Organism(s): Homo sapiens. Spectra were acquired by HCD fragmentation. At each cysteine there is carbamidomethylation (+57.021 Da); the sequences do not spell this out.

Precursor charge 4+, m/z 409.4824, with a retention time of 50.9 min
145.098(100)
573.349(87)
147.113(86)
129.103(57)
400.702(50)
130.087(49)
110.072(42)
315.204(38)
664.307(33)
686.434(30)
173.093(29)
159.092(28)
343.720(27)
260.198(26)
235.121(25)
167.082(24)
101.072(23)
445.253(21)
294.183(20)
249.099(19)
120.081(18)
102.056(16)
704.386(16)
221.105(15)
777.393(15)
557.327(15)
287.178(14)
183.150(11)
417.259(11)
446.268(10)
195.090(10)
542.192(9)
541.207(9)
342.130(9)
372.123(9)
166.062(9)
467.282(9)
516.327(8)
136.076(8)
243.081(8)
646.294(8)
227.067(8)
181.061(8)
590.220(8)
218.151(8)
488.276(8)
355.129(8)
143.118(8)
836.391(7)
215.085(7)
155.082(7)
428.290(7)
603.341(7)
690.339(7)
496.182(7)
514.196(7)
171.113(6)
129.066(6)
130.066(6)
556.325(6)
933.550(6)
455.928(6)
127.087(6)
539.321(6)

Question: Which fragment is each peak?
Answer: y1 at 147.113, y3 at 417.259, y4 at 516.327, y5 at 573.349, y5²⁺ at 287.178, y6 at 686.434, y6²⁺ at 343.720, y13³⁺ at 455.928, y14³⁺ at 488.276, b2 at 173.093, b9 at 836.391, y1-H2O at 129.103, y1-NH3 at 130.087, y5-NH3 at 556.325, b2-H2O at 155.082, a2 at 145.098, AG-CO internal at 101.072, AG internal at 129.066, GI-CO internal at 143.118, GI internal at 171.113, PH internal at 235.121, imm(E) at 102.056, imm(H) at 110.072

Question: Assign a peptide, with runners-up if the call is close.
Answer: TAPHEATAGIIGVNRK - very strong

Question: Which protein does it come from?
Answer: Clathrin heavy chain 1 (CLTC, Q00610), residues 306 to 321.

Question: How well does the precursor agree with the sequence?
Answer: We calculate m/z 409.4798, so the error is +6.4 ppm.

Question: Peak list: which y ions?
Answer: y1, y3, y4, y5, y6, y13 and y14.

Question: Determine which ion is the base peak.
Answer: m/z 145.098 corresponds to a2, i.e. the first 2 residues (TA), charge 1+, minus CO.